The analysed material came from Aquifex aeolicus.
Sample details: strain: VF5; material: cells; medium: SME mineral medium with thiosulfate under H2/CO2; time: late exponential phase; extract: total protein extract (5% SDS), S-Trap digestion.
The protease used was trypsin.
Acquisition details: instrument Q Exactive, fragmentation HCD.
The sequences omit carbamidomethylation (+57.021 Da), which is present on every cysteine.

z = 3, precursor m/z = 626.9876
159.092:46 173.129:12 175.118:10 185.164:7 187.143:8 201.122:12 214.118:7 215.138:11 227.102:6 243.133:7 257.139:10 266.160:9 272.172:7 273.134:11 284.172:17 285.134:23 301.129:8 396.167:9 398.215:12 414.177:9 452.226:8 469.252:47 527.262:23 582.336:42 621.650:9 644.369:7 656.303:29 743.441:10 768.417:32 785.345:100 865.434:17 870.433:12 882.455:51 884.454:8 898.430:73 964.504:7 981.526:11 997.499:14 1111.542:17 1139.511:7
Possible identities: {"HFEIEELVNWIANHK": "high"}
Chemical formula: C87H127N23O24 | Share of listed intensity explained: 87% | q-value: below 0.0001 | Organism: Aquifex aeolicus | Neutral mass: 1877.941 Da | Stretches of unproven order: H1-F2, H14-K15
Peak annotations: y2 284.17, y3 398.22, y4 469.25, y5 582.34, y6 768.42, y7 882.46, y8 981.53, b2 285.13, b3 414.18, b4 527.26, b5 656.30, b6 785.35, b7 898.43, b8 997.50, b9 1111.54, y2-H2O 266.16, y4-NH3 452.23, y7-NH3 865.43, y8-NH3 964.50, b3-H2O 396.17, a2 257.14, a7 870.43, VN internal 214.12, EI-CO internal 215.14, EI internal 243.13, NW-CO internal 273.13, NW internal 301.13, imm W 159.09